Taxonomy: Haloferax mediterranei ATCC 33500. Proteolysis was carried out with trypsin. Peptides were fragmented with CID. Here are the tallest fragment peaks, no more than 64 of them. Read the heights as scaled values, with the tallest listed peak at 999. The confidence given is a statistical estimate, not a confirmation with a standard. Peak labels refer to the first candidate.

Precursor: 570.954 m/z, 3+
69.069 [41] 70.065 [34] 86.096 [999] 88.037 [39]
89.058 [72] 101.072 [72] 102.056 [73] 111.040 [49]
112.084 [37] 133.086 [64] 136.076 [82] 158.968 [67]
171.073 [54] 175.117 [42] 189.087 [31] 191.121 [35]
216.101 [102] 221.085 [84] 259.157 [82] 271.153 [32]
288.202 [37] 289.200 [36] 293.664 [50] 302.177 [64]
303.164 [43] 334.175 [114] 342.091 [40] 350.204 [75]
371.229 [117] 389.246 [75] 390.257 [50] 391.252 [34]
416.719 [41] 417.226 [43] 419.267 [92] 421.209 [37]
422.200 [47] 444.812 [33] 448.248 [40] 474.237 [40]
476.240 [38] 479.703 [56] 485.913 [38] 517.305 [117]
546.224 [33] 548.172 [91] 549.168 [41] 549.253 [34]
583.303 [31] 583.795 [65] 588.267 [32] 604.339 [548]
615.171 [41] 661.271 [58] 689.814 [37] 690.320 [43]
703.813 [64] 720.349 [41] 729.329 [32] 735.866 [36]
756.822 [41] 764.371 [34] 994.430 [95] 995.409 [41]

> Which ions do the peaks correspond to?
175.117  y(1) +R
288.202  y(2) +L
389.246  y(3) +T
517.305  y(4) +Q
259.157  y(4)++
604.339  y(5) +S
416.719  y(7)++ +DI
474.237  y(8)++ +D
334.175  b(3) +YGI
764.371  b(7)
994.430  b(9) +DD
293.664  y(5)-H2O++
350.204  y(6)-H2O++
171.073  int ST-H2O
189.087  int ST
371.229  int GILS
86.096  imm. L/I
101.072  imm. Q
136.076  imm. Y

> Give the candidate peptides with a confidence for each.
* YGILSTEDDISQTLR (confidence 0.99)

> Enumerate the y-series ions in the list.
y1, y2, y3, y4, y5, y7 and y8.